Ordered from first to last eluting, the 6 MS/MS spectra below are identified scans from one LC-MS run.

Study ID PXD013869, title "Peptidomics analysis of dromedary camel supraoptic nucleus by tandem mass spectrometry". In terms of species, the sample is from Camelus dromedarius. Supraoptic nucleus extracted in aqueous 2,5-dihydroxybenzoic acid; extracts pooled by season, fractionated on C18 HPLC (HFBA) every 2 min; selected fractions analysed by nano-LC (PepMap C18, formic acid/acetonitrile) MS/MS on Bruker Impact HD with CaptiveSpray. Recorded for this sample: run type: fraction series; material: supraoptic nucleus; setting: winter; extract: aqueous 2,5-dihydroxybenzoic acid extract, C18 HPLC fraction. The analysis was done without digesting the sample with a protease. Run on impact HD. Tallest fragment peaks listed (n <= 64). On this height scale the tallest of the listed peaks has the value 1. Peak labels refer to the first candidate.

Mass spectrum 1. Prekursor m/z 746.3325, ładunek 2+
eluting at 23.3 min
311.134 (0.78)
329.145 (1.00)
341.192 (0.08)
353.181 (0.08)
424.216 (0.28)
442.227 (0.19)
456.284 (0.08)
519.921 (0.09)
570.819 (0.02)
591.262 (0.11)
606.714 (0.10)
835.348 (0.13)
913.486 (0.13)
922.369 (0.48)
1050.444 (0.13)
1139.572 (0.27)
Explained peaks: 591.262: y5, 835.348: y7, 922.369: y8, 1050.444: y9, 329.145: b3, 442.227: b4, 311.134: b3-H2O, 424.216: b4-H2O
Best candidate: EAQLQSDEREATD
Certainty: probable, 90%
Explained intensity: 78%; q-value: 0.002; Protein's organism: Camelus dromedarius; Order not fixed by the main ion series: E1-Q3, D7-E8, R9-D13

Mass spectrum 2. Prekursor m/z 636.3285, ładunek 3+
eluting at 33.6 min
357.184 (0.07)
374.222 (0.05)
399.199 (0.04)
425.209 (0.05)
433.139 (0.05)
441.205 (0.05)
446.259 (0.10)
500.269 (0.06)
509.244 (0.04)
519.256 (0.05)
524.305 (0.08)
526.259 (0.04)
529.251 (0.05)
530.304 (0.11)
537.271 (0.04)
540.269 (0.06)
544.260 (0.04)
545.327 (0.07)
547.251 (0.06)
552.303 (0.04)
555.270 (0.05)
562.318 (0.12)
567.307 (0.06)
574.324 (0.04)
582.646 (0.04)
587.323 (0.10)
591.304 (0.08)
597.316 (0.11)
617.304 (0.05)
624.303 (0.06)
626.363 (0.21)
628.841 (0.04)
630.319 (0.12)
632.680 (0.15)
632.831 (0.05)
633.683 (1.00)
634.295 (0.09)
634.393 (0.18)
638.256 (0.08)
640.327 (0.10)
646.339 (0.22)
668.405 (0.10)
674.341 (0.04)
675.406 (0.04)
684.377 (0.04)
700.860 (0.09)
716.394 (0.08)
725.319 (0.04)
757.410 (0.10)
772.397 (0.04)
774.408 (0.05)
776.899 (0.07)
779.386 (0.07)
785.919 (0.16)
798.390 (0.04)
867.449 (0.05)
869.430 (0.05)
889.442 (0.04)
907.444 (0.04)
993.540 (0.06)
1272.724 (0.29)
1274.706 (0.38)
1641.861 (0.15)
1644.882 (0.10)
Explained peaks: 779.386: y6, 907.444: y7, 646.339: b5, 628.841: b10^2, 1644.882: b13, 889.442: y7-H2O, 529.251: b4-H2O, 630.319: p-H2O^3
Best candidate: FENRVPEKQKLFQED
Certainty: probable, 90%
Explained intensity: 11%; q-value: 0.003; Protein's organism: Camelus dromedarius; Order not fixed by the main ion series: F1-V5, P6-K8, L11-Q13, E14-D15

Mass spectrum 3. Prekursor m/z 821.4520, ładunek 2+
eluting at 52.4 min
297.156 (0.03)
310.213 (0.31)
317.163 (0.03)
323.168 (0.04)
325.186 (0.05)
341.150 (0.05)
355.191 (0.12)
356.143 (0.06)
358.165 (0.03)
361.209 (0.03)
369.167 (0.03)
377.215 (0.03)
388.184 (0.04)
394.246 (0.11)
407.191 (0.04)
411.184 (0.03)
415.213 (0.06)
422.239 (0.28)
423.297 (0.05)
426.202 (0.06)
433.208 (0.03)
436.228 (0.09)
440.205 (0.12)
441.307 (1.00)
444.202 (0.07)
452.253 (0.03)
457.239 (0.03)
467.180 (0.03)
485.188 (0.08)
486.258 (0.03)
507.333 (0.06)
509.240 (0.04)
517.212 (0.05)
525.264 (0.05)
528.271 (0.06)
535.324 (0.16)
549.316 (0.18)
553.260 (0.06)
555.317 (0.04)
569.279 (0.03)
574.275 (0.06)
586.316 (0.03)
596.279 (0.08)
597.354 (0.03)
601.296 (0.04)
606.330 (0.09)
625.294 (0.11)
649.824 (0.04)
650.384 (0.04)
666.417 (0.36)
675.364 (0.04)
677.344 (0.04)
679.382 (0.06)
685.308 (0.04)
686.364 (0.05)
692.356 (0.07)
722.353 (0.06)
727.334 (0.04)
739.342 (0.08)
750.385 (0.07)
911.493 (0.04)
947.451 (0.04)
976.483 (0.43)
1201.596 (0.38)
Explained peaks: 441.307: y4, 666.417: y6, 436.228: b4, 549.316: b5, 606.330: b6, 750.385: b8, 976.483: b10, 1201.596: b12, 601.296: b12^2, 649.824: b13^2, 423.297: y4-H2O, 675.364: b7-H2O, 415.213: b9-H2O^2, 528.271: b11-H2O^2, 310.213: int. PVI, 323.168: int. PQP, 325.186: int. QPV, 422.239: int. PQPV, 535.324: int. PQPVI
Best candidate: AINHLGSGPEPQPVIL
Certainty: probable, 90%
Explained intensity: 62%; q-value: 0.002; Protein's organism: Camelus dromedarius; Order not fixed by the main ion series: A1-H4, S7-G8, P9-E10, P11-Q12, V14-L16

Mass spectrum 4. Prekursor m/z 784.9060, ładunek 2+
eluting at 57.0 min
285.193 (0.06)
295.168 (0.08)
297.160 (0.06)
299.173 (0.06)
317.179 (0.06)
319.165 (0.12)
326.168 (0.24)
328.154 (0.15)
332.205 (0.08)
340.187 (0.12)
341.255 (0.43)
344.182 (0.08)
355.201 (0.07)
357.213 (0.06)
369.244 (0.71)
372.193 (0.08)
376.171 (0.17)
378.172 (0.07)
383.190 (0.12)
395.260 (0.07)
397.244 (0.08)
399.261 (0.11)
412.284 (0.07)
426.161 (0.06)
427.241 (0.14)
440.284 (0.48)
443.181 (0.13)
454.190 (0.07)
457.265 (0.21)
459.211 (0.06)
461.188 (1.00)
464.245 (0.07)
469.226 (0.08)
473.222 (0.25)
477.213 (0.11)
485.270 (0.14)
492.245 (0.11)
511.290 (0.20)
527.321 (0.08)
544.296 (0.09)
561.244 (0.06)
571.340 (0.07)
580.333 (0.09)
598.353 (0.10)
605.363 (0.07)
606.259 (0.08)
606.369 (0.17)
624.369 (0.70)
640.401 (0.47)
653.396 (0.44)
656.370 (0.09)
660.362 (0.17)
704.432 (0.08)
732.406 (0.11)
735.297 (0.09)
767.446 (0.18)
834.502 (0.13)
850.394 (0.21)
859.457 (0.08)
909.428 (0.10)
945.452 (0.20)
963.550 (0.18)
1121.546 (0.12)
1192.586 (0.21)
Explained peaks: 376.171: y3, 477.213: y4, 606.259: y5, 735.297: y6, 945.452: y8, 383.190: b4, 511.290: b5, 624.369: b6, 834.502: b8, 963.550: b9, 459.211: y4-H2O, 606.369: b6-H2O, 326.168: int. ETL-H2O, 340.187: int. PIE, 344.182: int. ETL, 357.213: int. IDK, 469.226: int. PIEE, 473.222: int. IEET
Best candidate: PGIDKLPIEETLED
Certainty: secure, 99%
Explained intensity: 29%; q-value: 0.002; Protein's organism: Camelus dromedarius; Order not fixed by the main ion series: P1-D4, P7-I8, L12-D14

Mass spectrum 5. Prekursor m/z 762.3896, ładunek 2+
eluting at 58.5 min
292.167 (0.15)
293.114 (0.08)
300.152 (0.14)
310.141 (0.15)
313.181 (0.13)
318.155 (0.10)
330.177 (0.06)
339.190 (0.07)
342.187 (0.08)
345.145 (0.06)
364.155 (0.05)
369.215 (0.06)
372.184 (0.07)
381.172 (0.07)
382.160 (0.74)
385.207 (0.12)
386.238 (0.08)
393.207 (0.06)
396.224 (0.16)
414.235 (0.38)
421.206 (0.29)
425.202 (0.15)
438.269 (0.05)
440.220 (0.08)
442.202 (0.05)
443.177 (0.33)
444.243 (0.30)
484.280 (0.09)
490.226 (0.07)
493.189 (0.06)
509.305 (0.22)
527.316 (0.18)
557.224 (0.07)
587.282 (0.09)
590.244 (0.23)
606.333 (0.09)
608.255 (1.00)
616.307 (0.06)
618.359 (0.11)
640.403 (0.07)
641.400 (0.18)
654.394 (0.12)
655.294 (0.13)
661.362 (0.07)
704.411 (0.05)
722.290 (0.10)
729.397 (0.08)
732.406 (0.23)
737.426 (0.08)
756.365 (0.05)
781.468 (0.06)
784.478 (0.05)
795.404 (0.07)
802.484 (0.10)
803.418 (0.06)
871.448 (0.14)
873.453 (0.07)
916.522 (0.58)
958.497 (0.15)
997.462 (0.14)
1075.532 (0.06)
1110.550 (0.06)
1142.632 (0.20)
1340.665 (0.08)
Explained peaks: 382.160: y3, 608.255: y5, 722.290: y6, 997.462: y8, 1110.550: y9, 313.181: b4, 414.235: b5, 527.316: b6, 802.484: b8, 916.522: b9, 1142.632: b11, 364.155: y3-H2O, 493.189: y4-H2O, 590.244: y5-H2O, 490.226: y8-H2O^2, 396.224: b5-H2O, 509.305: b6-H2O, 784.478: b8-H2O, 1340.665: b13-H2O, 386.238: a5, 443.177: int. PETD
Best candidate: AIAGTLKFNPETDF
Certainty: probable, 90%
Explained intensity: 53%; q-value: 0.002; Order not fixed by the main ion series: A1-G4, K7-F8, P10-E11, T12-F14

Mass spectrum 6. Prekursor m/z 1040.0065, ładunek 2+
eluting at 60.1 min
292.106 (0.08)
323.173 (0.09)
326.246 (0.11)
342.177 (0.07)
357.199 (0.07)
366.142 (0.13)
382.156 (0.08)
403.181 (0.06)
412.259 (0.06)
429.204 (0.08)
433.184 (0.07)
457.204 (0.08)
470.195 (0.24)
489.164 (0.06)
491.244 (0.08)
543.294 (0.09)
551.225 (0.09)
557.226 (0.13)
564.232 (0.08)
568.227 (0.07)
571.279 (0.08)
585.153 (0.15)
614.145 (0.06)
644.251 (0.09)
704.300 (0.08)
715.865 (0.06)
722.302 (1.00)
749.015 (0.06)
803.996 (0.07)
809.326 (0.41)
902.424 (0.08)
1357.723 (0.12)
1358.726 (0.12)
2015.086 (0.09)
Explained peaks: 382.156: y3, 568.227: y5, 722.302: y7, 809.326: y8, 326.246: b3, 1357.723: b12, 704.300: y7-H2O, 557.226: int. PGADES, 1358.726: b12+i
Best candidate: LVLPNRDSEVFSPGADESF
Certainty: probable, 90%
Explained intensity: 50%; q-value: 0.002; Protein's organism: Camelus dromedarius; Order not fixed by the main ion series: L1-L3, P4-F11, P13-G14, A15-D16, E17-F19